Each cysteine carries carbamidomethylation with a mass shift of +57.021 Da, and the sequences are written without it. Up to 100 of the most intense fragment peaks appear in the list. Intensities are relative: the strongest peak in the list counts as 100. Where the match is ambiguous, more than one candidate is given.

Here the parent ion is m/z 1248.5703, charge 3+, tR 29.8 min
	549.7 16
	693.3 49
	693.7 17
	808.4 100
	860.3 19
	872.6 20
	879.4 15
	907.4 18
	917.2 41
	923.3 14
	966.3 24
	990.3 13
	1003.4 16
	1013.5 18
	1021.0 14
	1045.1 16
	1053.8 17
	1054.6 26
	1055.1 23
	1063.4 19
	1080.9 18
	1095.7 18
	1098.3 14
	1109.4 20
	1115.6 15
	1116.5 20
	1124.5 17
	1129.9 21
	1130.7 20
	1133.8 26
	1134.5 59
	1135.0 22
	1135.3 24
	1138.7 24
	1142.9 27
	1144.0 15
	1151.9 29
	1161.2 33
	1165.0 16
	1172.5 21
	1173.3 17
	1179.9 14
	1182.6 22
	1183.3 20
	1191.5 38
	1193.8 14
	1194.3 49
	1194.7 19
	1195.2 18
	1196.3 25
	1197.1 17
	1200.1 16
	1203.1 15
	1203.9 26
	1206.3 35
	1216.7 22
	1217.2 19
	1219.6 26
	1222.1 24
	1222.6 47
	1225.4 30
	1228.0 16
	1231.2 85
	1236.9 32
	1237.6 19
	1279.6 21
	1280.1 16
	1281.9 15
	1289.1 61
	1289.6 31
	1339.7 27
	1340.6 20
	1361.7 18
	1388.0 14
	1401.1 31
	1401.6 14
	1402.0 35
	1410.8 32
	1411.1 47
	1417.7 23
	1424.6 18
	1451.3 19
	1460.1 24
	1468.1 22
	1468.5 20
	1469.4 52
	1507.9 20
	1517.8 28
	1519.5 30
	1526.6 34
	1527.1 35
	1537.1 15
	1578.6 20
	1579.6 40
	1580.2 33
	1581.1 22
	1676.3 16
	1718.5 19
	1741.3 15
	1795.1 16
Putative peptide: EVNGSVSHDEIGDESKEVNGGSTHKEVDDTQSTTR
Chance of being right: 90%
Alternative assignments: none
Calculated mass: 3742.6790 Da
Backbone bonds with an ion: 13 of 34
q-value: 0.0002
Precursor neutral mass: 3742.689 Da
Residues the ladder does not order: E1-V6, S7-E10, G12-D13, S15-V18, G20-S22, T23-H24, K25-E26, T30-R35
Fragment assignments:
693.3 y6
808.4 y7
907.4 b9-H2O or b17++
917.2 y17++
923.3 y8
1013.5 b19++
1053.8 y29+++
1054.6 b10
1138.7 y21++
1203.1 y22++
1279.6 y11
1289.1 y24++
1339.7 b13
1340.6 b13 M+1
1361.7 b26++
1411.1 b27++
1468.5 b14 or b28++
1517.8 y13
1526.6 b29++
1579.6 y29++

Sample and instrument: The sample comes from Arabidopsis thaliana. The sample: strain: Col-0; material: seedlings; time: 12 days growth; extract: Strep-Tactin affinity purification of TST-AGO1 complexes. The proteins underwent trypsin digestion. Note that the data were acquired on Orbitrap Fusion with CID fragmentation. Low-resolution MS/MS; allow 0.5 m/z on fragment masses.